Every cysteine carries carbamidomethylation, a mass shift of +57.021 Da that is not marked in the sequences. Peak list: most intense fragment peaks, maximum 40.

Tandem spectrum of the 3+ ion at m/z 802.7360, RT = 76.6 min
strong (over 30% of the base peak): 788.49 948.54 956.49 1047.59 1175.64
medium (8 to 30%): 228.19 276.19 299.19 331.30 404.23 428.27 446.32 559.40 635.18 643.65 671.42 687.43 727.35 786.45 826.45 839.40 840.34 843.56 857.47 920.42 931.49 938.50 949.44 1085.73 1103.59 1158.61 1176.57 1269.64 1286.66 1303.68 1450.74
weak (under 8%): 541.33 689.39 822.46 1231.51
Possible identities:
1. INAEGSVDAVFQQVCTQLDALK (confidence 0.99)
Mods: only the fixed ones
Elemental formula: C103H168N28O36S
Error: -1.5 ppm
Bond coverage: 16 of 21
Protein: Adenylate kinase isoenzyme 1 (AK1, A0A6J0TPN0)
Residues: 174-195
Species: Pogona vitticeps
Measured neutral mass: 2405.186 Da
Residues the ladder does not order: I1-N2, G5-V7, A20-K22
Peak labels: 228.19 [b2] | 299.19 [b3] | 331.30 [y3] | 428.27 [b4] | 446.32 [y4] | 541.33 [y5-H2O] | 559.40 [y5] | 671.42 [b7] | 687.43 [y6] | 786.45 [b8] | 788.49 [y7] | 839.40 [b9-H2O] | 840.34 [b9-H2O iso1] | 857.47 [b9] | 931.49 [y8-NH3] | 938.50 [b10-H2O] | 948.54 [y8] | 949.44 [y8 iso1] | 956.49 [b10] | 1047.59 [y9] | 1103.59 [b11] | 1158.61 [y10-NH3] | 1175.64 [y10] | 1176.57 [y10 iso1] | 1231.51 [b12] | 1286.66 [y11-NH3] | 1303.68 [y11] | 1450.74 [y12]

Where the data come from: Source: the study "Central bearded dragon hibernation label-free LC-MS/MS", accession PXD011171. Taxon: Pogona vitticeps. Enzyme used for proteolysis: trypsin. The data come from Orbitrap Fusion Lumos. The fragment scans are low resolution (about ±0.5 m/z).